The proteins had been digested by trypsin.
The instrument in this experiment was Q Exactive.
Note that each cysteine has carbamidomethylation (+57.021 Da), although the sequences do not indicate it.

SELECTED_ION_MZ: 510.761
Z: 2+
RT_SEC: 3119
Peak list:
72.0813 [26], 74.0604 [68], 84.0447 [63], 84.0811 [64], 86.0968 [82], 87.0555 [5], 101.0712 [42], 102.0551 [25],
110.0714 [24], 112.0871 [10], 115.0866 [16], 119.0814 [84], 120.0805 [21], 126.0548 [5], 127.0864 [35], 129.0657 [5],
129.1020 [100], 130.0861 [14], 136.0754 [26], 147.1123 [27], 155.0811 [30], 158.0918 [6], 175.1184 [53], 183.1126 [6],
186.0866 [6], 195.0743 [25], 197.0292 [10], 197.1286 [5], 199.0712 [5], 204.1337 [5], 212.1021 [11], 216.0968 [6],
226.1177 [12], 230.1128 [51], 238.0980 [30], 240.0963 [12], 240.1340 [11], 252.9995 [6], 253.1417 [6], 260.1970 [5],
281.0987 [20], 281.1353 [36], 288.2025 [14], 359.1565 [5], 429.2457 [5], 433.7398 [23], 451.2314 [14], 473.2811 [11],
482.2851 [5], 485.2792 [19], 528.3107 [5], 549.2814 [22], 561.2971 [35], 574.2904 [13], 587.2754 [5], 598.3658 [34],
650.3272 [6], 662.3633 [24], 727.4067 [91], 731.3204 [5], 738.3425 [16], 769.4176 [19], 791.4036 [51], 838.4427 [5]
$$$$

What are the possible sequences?
TQELNM(+15.99)LR
Certainty: confident
Other possibilities: -

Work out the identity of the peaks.
y(1) = 175.1184 | y(2) = 288.2025 | y(4) = 549.2814 | y(5) = 662.3633 | y(6) = 791.4036 | b(2) = 230.1128 | b(3) = 359.1565 | y(1)-NH3 = 158.0918 | y(4)-CH4SO = 485.2792 | y(5)-CH4SO = 598.3658 | y(6)-CH4SO = 727.4067 | y(7)-H2O 2+ = 451.2314 | b(2)-H2O = 212.1021 | a(1) = 74.0604 | E-H2O immonium = 84.0447 | L/I immonium = 86.0968 | N immonium = 87.0555 | Q immonium = 101.0712 | E immonium = 102.0551 | R-NH3 immonium = 112.0871

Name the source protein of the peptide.
GRIP1-associated protein 1 (Gripap1, Q9JHZ4, Rattus norvegicus), residues 349 to 356; it is shared, with other genes numbering 2.